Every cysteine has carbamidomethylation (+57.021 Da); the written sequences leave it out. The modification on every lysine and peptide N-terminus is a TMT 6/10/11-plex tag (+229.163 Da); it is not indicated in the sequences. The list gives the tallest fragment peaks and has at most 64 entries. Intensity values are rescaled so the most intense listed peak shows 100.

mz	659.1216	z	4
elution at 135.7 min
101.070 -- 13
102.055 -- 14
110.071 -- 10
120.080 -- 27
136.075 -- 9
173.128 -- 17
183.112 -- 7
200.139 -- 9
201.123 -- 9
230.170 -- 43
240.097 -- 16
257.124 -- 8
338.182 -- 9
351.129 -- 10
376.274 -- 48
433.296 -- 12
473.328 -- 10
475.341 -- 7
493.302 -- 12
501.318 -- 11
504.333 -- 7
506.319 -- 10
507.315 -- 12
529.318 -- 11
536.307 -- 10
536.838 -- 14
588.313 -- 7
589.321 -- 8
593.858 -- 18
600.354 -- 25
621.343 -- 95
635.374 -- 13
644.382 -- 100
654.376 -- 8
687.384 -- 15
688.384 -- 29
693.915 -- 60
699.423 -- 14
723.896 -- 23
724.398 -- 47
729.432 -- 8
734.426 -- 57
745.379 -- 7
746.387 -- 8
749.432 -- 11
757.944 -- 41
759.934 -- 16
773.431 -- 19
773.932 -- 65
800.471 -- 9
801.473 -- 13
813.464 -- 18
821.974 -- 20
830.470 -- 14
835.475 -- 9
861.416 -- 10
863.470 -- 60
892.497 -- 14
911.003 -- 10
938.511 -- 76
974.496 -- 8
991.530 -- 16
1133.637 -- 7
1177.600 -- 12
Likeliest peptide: LYDIEQQQVTNALENIRK - 99%
Mods: only the fixed ones
Molecular formula: C110[13C]8H195N29[15N]2O36
Monoisotopic mass: 2632.4590 Da
Mass error: -0.7 ppm
Share of listed intensity explained: 54%
Cleavages seen: 12 of 17
Source protein: Crystallin lambda 1 (CRYL1, A0ABI7YSK2)
Residues: 34-51
Protein's organism: Felis catus
Precursor neutral mass: 2632.457 Da
Annotation: [(376.274, "y1"), (501.318, "y6++"), (536.838, "y7++"), (593.858, "y8++"), (644.382, "y9++"), (693.915, "y10++"), (757.944, "y11++"), (821.974, "y12++"), (506.319, "b2"), (621.343, "b3"), (734.426, "b4"), (863.470, "b5"), (991.530, "b6"), (635.374, "y9-H2O++"), (749.432, "y11-NH3++"), (813.464, "y12-NH3++"), (974.496, "b6-NH3"), (835.475, "a5"), (173.128, "int. VT-CO"), (183.112, "int. VT-H2O"), (201.123, "int. VT"), (257.124, "int. QQ"), (101.070, "immonium Q"), (102.055, "immonium E"), (136.075, "immonium Y"), (230.170, "intact tag")]

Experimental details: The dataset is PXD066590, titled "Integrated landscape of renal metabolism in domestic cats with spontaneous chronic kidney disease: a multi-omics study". The biological source of the sample is Felis catus. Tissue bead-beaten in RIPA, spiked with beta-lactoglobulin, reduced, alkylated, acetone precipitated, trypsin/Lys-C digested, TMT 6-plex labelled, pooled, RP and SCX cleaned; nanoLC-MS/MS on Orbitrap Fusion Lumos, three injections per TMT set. Sample details: material: kidney cortex. Proteolysis: trypsin. Source instrument: Orbitrap Fusion Lumos.